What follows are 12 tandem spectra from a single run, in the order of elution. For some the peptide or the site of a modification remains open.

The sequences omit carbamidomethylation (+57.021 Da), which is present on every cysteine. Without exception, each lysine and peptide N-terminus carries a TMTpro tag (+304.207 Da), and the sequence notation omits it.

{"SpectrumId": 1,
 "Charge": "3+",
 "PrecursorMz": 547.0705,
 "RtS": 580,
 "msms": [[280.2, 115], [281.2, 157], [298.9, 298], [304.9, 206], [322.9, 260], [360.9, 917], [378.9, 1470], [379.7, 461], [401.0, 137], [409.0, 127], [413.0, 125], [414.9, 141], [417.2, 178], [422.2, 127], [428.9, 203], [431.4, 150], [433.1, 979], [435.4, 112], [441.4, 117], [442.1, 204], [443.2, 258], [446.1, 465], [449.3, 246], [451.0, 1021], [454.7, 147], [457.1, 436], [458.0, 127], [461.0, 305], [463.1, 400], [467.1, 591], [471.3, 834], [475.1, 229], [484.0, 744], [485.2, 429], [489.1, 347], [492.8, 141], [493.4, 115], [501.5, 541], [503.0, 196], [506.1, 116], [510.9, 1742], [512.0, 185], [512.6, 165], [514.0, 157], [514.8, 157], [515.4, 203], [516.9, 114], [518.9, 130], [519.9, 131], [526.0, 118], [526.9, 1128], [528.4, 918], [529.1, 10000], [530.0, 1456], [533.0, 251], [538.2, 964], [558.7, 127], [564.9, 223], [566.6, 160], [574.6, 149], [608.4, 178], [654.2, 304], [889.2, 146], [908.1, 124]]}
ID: unknown

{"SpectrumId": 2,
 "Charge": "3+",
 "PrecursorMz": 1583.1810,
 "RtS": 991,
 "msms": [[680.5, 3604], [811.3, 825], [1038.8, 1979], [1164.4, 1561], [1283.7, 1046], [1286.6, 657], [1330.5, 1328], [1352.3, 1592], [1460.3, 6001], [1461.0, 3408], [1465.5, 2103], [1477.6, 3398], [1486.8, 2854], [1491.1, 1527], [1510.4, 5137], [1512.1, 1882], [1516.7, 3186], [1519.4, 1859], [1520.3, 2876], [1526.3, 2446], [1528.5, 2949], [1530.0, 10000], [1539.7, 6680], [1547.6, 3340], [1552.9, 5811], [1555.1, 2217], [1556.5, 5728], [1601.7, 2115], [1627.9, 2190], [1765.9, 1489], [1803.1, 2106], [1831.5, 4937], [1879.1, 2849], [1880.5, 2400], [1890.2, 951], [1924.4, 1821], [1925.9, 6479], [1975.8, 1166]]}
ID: no reliable match

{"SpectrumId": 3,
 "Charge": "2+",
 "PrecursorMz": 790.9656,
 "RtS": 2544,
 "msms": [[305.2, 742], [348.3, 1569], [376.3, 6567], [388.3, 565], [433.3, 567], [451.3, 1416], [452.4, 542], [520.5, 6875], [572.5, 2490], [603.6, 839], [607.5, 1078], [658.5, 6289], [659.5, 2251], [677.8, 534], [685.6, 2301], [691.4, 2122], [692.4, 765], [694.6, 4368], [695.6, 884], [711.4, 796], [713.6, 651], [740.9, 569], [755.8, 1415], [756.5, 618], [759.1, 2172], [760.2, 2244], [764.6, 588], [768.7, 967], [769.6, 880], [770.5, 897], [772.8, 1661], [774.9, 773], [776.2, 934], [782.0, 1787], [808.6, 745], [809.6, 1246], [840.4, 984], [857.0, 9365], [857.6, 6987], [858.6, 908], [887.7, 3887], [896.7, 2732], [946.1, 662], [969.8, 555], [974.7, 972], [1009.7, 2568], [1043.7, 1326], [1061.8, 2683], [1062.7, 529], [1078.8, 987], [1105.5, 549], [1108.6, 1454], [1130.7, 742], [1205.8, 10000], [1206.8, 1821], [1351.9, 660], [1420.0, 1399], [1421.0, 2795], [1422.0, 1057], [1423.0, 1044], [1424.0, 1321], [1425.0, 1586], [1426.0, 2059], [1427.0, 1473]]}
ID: AGSSSSRSLRLR
Match probability: 0.30
Not ruled out: other (0.70)
Peak labels:
1205.8 y11
520.5 b3
376.3 b1
694.6 b5
887.7 y7
1061.8 y9
1206.8 y11 M+1
782.0 prec-H2O 2+
348.3 a1
1043.7 y9-H2O
607.5 b4
974.7 y8
695.6 b5 M+1
603.6 y11 2+
1130.7 y10-H2O
764.6 b6-NH3
433.3 b2
1062.7 y9 M+1

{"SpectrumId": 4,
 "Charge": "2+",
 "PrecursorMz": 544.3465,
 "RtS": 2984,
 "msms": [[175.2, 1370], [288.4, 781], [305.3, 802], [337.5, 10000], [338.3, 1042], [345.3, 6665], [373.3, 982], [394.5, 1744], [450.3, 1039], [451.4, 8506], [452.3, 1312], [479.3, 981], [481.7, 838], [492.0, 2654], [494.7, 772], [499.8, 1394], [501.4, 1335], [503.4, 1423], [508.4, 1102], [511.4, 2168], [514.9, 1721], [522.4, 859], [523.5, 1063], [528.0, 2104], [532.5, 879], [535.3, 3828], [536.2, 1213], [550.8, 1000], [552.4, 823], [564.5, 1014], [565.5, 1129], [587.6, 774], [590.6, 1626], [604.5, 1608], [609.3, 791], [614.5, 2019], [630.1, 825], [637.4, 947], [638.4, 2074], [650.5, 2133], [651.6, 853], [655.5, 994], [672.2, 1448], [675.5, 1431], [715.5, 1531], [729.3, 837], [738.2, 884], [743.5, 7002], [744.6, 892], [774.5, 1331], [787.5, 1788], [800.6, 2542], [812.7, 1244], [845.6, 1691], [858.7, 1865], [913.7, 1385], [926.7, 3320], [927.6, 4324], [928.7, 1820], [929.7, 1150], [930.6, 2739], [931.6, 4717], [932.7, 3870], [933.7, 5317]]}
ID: no peptide assigned

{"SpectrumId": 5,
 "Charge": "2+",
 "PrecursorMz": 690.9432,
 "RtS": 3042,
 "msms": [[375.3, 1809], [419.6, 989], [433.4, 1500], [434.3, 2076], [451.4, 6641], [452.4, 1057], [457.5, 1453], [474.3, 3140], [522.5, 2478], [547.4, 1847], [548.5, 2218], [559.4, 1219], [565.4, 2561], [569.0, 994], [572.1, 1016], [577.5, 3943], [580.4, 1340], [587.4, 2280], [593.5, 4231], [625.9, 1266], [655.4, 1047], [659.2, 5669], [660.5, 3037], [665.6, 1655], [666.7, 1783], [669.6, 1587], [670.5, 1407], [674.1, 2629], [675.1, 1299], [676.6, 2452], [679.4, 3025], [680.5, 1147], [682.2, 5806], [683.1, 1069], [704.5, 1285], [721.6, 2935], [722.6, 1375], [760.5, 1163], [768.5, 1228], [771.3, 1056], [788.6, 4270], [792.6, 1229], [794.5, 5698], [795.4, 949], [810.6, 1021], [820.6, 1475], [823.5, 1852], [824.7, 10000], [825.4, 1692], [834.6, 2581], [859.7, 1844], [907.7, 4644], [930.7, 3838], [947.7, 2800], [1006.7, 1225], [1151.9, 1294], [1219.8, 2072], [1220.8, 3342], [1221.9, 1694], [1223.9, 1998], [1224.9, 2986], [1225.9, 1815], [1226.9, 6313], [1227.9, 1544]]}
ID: ELLQAAK
Match probability: 0.85
Not ruled out: other (0.15)
Peak labels:
451.4 y1
682.2 prec-H2O 2+
788.6 b4
593.5 y3
930.7 b6
474.3 y6 2+
660.5 b3
721.6 y4
947.7 y6
834.6 y5
522.5 y2
434.3 b1
547.4 b2
859.7 b5
433.4 y1-H2O
722.6 y4 M+1
704.5 y4-NH3
452.4 y1 M+1

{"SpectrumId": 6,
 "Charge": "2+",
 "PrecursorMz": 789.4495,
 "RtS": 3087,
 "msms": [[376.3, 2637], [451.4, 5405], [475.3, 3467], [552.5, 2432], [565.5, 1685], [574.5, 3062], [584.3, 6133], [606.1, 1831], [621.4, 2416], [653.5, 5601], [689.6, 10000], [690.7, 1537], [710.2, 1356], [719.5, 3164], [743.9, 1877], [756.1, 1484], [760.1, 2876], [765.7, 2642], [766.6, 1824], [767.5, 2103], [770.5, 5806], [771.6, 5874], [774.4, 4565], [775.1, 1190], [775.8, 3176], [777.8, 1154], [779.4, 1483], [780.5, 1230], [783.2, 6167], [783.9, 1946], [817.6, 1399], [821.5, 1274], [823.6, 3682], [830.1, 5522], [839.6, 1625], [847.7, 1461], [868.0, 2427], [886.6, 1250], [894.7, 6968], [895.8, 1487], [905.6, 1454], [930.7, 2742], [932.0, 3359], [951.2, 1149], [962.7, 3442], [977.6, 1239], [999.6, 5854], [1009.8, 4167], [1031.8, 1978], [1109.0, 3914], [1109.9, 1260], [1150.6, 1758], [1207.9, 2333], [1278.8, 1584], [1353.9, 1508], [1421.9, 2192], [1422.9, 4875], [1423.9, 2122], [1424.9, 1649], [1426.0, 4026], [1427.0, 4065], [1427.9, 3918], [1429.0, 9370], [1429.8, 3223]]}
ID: unknown

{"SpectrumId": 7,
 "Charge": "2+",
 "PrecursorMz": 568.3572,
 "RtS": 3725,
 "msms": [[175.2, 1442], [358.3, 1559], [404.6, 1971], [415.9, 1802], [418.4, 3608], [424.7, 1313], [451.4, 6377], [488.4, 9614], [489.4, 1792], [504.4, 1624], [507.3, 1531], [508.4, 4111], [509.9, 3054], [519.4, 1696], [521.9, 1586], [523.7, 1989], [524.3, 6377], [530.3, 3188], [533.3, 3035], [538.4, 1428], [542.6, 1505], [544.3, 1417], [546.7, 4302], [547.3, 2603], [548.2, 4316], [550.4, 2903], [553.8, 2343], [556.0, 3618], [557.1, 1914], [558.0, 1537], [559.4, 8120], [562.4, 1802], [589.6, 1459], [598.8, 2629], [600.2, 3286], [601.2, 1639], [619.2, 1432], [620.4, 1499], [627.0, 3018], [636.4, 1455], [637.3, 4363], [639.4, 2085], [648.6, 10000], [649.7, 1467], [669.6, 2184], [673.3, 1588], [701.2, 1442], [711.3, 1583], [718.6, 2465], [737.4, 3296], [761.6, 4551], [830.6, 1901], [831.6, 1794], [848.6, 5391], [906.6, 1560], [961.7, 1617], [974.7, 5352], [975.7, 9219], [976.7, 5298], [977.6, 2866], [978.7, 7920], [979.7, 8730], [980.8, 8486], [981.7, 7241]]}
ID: LTELSLR
Match probability: 0.70
Not ruled out: other (0.30)
Peak labels:
648.6 b3
488.4 y4
559.4 prec-H2O 2+
848.6 b5
761.6 b4
418.4 b1
718.6 y6
830.6 b5-H2O
489.4 y4 M+1
519.4 b2
961.7 b6
358.3 y3-NH3
620.4 a3
649.7 b3 M+1
175.2 y1

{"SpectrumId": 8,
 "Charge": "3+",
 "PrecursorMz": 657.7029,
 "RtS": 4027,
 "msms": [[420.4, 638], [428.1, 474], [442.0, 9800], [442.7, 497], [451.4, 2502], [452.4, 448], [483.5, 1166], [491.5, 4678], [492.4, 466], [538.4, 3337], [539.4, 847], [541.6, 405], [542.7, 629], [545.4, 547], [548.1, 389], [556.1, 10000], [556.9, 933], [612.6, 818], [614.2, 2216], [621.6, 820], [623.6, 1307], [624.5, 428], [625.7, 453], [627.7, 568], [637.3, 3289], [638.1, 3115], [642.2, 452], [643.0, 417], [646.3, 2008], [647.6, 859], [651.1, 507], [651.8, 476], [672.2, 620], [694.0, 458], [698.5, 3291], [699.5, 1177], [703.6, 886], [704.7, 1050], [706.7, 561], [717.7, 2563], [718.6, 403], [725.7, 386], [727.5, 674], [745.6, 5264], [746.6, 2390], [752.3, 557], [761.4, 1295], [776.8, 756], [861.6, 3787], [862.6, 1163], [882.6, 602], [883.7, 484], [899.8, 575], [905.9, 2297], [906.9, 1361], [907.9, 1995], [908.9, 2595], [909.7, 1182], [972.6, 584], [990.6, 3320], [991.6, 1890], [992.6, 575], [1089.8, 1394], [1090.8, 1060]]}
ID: DLLVHVEYCSK
Match probability: 0.99
Not ruled out: none
Peak labels:
556.1 b7 2+
442.0 b5 2+
745.6 b4
491.5 b6 2+
861.6 y4
538.4 y2
990.6 y5
698.5 y3
637.3 b8 2+
717.7 b9 2+
451.4 y1
746.6 b4 M+1
614.2 y7 2+
991.6 y5 M+1
1089.8 y6
761.4 b10 2+
699.5 y3 M+1
862.6 y4 M+1
1090.8 y6 M+1
539.4 y2 M+1
420.4 b1
882.6 b5
972.6 y5-H2O
545.4 y6 2+
452.4 y1 M+1

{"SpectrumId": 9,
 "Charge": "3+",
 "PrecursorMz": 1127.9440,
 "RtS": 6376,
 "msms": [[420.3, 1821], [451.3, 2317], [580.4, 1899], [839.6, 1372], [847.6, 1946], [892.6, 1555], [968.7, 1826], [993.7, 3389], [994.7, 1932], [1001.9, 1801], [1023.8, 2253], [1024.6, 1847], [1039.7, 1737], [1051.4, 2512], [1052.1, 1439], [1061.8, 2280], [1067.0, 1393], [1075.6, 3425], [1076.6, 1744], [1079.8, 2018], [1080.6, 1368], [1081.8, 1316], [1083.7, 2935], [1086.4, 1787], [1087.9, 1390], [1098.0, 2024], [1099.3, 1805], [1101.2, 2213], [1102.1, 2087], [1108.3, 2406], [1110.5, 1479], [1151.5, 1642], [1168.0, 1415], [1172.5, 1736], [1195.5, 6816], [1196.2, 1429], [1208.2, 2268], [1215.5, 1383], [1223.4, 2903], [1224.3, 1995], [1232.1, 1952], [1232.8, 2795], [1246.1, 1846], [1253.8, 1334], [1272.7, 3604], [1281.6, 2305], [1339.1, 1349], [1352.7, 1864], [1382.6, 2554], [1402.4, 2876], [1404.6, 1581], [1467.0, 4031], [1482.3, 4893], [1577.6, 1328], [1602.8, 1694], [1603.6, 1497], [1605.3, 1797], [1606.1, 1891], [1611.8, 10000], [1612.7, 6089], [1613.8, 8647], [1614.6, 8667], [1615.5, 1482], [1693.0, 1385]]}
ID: DSLSNATPCAVLRPSGAVVTLECVEK
Match probability: 0.90
Not ruled out: none
Peak labels:
1195.5 y19 2+
1482.3 y25 2+
1272.7 b22 2+
993.7 b7
1051.4 b18 2+
451.3 y1
1281.6 y8
994.7 b7 M+1
580.4 y2
1246.1 y20 2+
968.7 y5
420.3 b1
1001.9 b17 2+
1151.5 b20 2+
892.6 b6
1067.0 y17 2+
1693.0 y13
839.6 y4

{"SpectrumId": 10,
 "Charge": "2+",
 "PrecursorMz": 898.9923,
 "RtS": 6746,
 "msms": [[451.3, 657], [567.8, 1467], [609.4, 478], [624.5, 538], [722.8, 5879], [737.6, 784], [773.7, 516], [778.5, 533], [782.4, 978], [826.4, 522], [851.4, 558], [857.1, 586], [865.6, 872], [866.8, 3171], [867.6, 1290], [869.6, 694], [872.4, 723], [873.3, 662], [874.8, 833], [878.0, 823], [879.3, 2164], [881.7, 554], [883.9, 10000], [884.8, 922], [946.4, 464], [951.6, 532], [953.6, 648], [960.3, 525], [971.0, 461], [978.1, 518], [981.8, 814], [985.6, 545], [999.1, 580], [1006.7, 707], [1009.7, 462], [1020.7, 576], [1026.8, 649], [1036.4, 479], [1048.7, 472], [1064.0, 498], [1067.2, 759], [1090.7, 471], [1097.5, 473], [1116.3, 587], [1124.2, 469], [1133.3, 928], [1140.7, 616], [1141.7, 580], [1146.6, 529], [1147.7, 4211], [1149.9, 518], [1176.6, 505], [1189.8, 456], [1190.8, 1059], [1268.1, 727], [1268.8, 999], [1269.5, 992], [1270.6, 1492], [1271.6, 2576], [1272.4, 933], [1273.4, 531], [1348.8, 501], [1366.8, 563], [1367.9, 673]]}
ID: not identified

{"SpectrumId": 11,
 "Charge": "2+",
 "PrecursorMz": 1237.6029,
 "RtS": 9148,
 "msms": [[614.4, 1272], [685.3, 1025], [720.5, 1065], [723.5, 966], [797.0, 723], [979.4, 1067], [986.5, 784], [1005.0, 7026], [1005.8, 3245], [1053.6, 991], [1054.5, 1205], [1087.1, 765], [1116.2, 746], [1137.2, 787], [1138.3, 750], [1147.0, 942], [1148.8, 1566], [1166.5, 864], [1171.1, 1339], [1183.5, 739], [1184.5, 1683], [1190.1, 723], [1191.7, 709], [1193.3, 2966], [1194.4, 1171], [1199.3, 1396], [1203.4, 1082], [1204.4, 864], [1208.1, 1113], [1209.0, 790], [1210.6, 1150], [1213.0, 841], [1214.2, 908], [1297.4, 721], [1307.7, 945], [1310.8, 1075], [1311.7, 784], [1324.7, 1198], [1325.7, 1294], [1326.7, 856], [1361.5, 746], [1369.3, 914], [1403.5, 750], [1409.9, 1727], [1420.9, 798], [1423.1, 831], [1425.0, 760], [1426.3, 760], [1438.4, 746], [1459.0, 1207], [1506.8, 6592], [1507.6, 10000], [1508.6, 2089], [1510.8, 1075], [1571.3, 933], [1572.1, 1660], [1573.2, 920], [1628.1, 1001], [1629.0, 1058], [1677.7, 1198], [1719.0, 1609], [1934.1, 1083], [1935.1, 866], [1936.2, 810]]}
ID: unknown

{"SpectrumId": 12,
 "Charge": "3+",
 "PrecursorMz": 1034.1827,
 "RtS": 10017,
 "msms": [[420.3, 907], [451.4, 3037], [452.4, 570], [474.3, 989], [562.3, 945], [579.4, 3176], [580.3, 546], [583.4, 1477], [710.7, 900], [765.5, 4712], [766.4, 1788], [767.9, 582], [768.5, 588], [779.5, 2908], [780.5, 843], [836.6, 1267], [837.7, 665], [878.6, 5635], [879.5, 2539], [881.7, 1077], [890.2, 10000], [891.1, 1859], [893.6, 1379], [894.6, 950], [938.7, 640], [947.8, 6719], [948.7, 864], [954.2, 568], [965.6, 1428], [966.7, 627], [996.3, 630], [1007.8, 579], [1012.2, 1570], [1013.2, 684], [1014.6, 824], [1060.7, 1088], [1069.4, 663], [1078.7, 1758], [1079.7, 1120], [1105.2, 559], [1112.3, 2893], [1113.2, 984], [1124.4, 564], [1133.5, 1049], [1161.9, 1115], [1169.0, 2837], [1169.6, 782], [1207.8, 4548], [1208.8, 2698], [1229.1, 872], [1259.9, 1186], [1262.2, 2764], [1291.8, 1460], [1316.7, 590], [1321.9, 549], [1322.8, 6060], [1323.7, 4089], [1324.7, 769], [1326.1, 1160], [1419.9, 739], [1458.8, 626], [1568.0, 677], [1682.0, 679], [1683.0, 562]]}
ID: no confident match

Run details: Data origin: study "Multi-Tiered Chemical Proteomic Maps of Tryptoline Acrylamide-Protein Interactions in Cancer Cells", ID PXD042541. The sample was taken from Homo sapiens. Human cancer cells treated with alkynylated stereoprobes; labelled proteins enriched and analysed by multiplexed chemoproteomic LC-MS/MS on Orbitrap Fusion/Eclipse. Sample conditions: strain: Ramos; material: cells. The sample was digested using trypsin. Fragmented using CID. The fragment scans are low resolution (about ±0.5 m/z).